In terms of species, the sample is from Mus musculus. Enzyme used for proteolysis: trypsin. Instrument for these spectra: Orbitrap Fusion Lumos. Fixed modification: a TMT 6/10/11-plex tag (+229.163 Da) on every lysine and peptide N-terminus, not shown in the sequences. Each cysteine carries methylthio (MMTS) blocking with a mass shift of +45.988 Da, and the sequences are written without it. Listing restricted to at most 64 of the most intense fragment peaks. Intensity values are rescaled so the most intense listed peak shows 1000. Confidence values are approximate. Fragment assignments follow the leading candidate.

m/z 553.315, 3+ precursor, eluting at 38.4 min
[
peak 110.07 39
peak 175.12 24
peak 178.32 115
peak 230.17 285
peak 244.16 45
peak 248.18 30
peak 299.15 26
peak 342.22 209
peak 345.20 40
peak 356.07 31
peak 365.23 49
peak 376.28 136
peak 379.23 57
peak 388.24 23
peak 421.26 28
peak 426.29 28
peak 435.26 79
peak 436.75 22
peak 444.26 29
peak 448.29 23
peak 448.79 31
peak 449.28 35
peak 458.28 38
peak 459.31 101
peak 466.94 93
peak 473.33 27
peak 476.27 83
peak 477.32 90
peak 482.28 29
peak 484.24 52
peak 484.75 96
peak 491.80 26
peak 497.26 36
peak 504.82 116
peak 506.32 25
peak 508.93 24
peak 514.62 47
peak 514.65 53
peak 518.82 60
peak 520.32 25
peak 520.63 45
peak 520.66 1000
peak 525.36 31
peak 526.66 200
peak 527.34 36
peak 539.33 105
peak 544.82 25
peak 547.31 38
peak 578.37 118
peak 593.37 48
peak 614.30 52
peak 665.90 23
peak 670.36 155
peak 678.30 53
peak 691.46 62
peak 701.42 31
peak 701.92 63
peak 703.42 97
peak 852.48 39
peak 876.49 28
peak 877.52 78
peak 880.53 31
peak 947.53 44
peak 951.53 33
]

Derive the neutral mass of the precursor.
Neutral mass: 1656.923 Da; formula: (m/z − 1.00728) × 3.

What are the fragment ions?
230.17,intact tag
244.16,b2^2
342.22,b4-H3PO4^2
376.28,y1
435.26,b6-H3PO4^2
459.31,y2-H2O
477.32,y2
484.24,b6^2
491.80,b7-H3PO4^2
520.66,p-H3PO4^3
547.31,p-H2O^3
578.37,y3
691.46,y4
877.52,y6

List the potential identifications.
TRIT(ph)GEITTK
Confidence in the match: 90%
Could also be: T(ph)RITGEITTK [10%]
The fragments leave the site open.

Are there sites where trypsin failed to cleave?
1; cleavage was missed after R2.

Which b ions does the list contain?
b2 and b6.